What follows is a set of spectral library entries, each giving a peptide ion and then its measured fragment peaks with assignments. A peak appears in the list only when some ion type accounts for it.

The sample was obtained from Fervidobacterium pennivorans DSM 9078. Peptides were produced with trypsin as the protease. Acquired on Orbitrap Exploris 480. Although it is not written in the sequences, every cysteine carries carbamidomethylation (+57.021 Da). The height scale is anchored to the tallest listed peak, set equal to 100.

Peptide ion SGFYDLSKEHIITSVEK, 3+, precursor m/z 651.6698
120.081:100 immonium F / 129.102:49 y(1)-H2O+ / 130.086:13 y(1)-NH3+ / 136.076:22 immonium Y / 145.060:8 b(2)+ / 147.113:20 y(1)+ /
197.128:2 int. IT-H2O / 201.123:5 int. LS / 215.139:2 int. IT / 216.134:4 int. SK / 229.118:2 int. DL / 258.145:8 y(2)-H2O+ /
274.119:2 b(3)-H2O+ / 276.155:10 y(2)+ / 279.096:4 int. YD / 292.129:14 b(3)+ / 375.224:3 y(3)+ / 426.163:3 int. FYD /
462.258:5 y(4)+ / 563.303:8 y(5)+ / 582.765:4 b(10)++ / 592.341:2 y(10)++ / 635.852:9 y(11)++ / 676.388:14 y(6)+ /
692.395:9 y(12)++ / 740.899:2 y(13)-H2O++ / 749.909:19 y(13)++ / 789.473:7 y(7)+ / 822.435:3 y(14)-H2O++ / 831.440:21 y(14)++ /
904.974:3 y(15)++ / 926.532:8 y(8)+ / 1027.472:2 b(9)+ / 1037.571:2 y(9)-H2O+ / 1055.572:7 y(9)+ / 1183.659:3 y(10)+ /
1270.702:4 y(11)+
Estimated confidence: secure

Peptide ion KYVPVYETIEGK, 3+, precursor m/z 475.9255
129.102:81 y(1)-H2O+ / 130.086:15 y(1)-NH3+ / 136.076:100 immonium Y / 147.113:23 y(1)+ / 169.133:7 int. VP-CO / 186.123:6 y(2)-H2O+ /
187.144:8 int. TI-CO / 197.128:11 int. VP / 204.134:20 y(2)+ / 215.139:8 int. TI / 265.118:6 int. YE-CO / 293.113:6 int. YE /
315.166:15 y(3)-H2O+ / 333.176:17 y(3)+ / 360.192:4 int. YVP / 373.223:8 b(3)-H2O+ / 391.234:22 b(3)+ / 446.263:8 y(4)+ /
470.277:4 b(4)-H2O+ / 488.286:17 b(4)+ / 547.310:18 y(5)+ / 559.361:4 a(5)+ / 587.355:26 b(5)+ / 658.341:8 y(6)-H2O+ /
676.348:16 y(6)+ / 750.416:6 b(6)+ / 821.401:5 y(7)-H2O+ / 839.412:13 y(7)+
Estimated confidence: secure

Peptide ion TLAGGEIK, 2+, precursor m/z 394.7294
129.102:26 y(1)-H2O+ / 130.086:9 y(1)-NH3+ / 147.113:27 y(1)+ / 157.133:31 int. LA-CO / 185.128:7 int. LA / 186.088:2 int. AGG /
187.072:3 int. GE / 187.144:100 a(2)+ / 197.129:3 b(2)-H2O+ / 215.139:17 b(2)+ / 242.186:3 y(2)-H2O+ / 244.094:5 int. GGE /
260.197:32 y(2)+ / 315.129:17 int. AGGE / 371.229:14 y(3)-H2O+ / 389.239:10 y(3)+ / 400.220:6 b(5)+ / 429.233:3 y(4)-NH3+ /
446.261:2 y(4)+ / 503.283:14 y(5)+ / 574.320:49 y(6)+ / 687.400:4 y(7)+
Estimated confidence: secure

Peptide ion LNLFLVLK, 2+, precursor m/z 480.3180
120.081:66 immonium F / 129.102:41 y(1)-H2O+ / 130.086:21 y(1)-NH3+ / 147.113:53 y(1)+ / 200.140:60 a(2)+ / 211.108:40 b(2)-NH3+ /
228.135:100 b(2)+ / 260.197:64 y(2)+ / 359.266:34 y(3)+ / 360.226:29 int. FLV / 374.244:29 int. LFL / 375.201:29 int. NLF /
471.263:22 b(4)-NH3+ / 472.347:43 y(4)+ / 488.284:24 b(4)+ / 619.422:41 y(5)+ / 732.503:56 y(6)+ / 846.544:48 y(7)+
Estimated confidence: secure

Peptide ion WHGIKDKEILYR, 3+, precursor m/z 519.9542
136.075:13 immonium Y / 159.091:100 immonium W / 175.118:52 y(1)+ / 296.150:9 a(2)+ / 321.153:10 y(2)-NH3+ / 324.144:61 b(2)+ /
381.165:8 b(3)+ / 414.233:10 int. GIKD / 424.723:11 b(7)-NH3++ / 451.265:51 y(3)+ / 457.928:43 y(11)+++ / 489.244:12 b(8)-NH3++ /
514.278:32 parent-NH3+++ / 532.806:21 y(8)++ / 564.349:80 y(4)+ / 617.859:55 y(10)++ / 686.388:37 y(11)++ / 693.391:71 y(5)+ /
821.486:27 y(6)+ / 936.511:40 y(7)+ / 1064.605:18 y(8)+
Estimated confidence: secure